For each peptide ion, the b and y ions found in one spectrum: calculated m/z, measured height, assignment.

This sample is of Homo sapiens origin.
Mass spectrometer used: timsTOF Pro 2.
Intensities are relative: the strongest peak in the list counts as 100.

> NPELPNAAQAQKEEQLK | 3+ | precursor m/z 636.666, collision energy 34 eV
212.103 20 b2
341.146 21 b3
387.721 21 y6++
388.255 26 y3
454.230 20 b4
517.298 21 y4
551.299 17 y9++
586.817 21 y10++
646.341 27 y5
665.325 22 b6
679.357 37 y12++
727.884 100 y13++
774.436 19 y6
784.426 30 y14++
902.494 20 y7
973.531 28 y8
1101.590 9 y9
1172.627 10 y10

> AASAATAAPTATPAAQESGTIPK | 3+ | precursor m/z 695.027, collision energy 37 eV
244.166 43 y2
301.151 23 b4
372.188 46 b5
473.235 42 b6
515.319 19 y5
544.273 23 b7
549.793 100 y11++
600.317 7 y12++
602.351 28 y6
615.310 46 b8
686.359 25 y14++
731.393 22 y7
734.886 29 y15++
770.404 37 y16++
856.447 37 y18++
859.452 32 y8
884.447 26 b11
930.489 34 y9
985.495 7 b12
1001.526 32 y10
1098.579 3 y11
1199.627 9 y12

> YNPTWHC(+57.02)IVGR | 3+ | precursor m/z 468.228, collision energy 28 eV
331.209 44 y3
371.195 49 y6++
444.293 16 y4
464.235 58 y7++
514.758 73 y8++
563.285 89 y9++
604.324 100 y5
741.382 41 y6
927.462 43 y7
1028.509 24 y8

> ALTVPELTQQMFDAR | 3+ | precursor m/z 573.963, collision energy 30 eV
246.156 38 y2
361.183 100 y3
508.251 74 y4
639.292 37 y5
668.322 35 y11++
717.856 44 y12++
767.350 39 y6
895.409 59 y7
1109.541 21 y9

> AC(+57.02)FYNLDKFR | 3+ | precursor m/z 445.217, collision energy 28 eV
232.075 13 b2
283.158 22 y4++
322.187 12 y2
339.700 39 y5++
379.143 16 b3
396.722 29 y6++
450.282 79 y3
478.253 37 y7++
542.207 18 b4
551.788 20 y8++
565.309 100 y4
631.803 47 y9++
656.250 11 b5
678.393 65 y5
792.436 78 y6
955.500 34 y7
1102.568 5 y8

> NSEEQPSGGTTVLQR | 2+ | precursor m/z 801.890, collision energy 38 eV
303.178 75 y2
331.125 34 b3
416.262 39 y3
460.167 100 b4
515.330 36 y4
588.226 61 b5
616.378 22 y5
685.279 18 b6
717.425 20 y6
772.311 33 b7
774.447 38 y7
829.332 14 b8
831.468 44 y8
886.354 25 b9
918.500 28 y9
987.401 45 b10
1015.553 87 y10
1272.654 26 y12
1300.602 25 b13